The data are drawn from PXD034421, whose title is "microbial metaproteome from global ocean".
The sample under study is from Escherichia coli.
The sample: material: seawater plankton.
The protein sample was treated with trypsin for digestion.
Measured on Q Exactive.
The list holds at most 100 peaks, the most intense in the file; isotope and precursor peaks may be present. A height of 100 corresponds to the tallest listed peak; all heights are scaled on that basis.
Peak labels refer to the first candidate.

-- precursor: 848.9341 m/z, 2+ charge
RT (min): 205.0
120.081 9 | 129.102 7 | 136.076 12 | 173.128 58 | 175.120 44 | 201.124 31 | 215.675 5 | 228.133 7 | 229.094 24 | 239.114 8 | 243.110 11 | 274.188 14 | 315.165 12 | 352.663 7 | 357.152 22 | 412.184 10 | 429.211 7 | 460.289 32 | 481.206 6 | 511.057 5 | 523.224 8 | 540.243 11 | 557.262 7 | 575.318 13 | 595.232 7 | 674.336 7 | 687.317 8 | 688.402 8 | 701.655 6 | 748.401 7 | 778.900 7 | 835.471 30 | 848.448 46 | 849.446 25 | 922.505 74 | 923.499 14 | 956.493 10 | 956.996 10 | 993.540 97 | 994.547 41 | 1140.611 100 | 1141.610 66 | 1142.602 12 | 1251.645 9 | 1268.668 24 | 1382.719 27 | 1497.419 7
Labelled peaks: y(1)+ at 175.120 | y(2)+ at 274.188 | y(3)+ at 460.289 | y(4)+ at 575.318 | y(5)+ at 688.402 | y(6)+ at 835.471 | y(7)+ at 922.505 | y(8)+ at 993.540 | y(9)+ at 1140.611 | y(10)+ at 1268.668 | y(11)+ at 1382.719 | b(2)+ at 201.124 | b(3)+ at 315.165 | b(4)+ at 429.211 | y(10)-NH3+ at 1251.645 | b(4)-NH3+ at 412.184 | b(5)-NH3+ at 540.243 | b(6)-NH3+ at 687.317 | a(2)+ at 173.128 | LN internal at 228.133 | NN internal at 229.094 | NQ internal at 243.110 | NNQ internal at 357.152 | imm. F at 120.081 | y(8)+ 13C at 994.547 | y(9)+ 13C at 1141.610
What it could be:
- SLNNQFASFIDK[Carboxymethyl]VR - favoured, 75%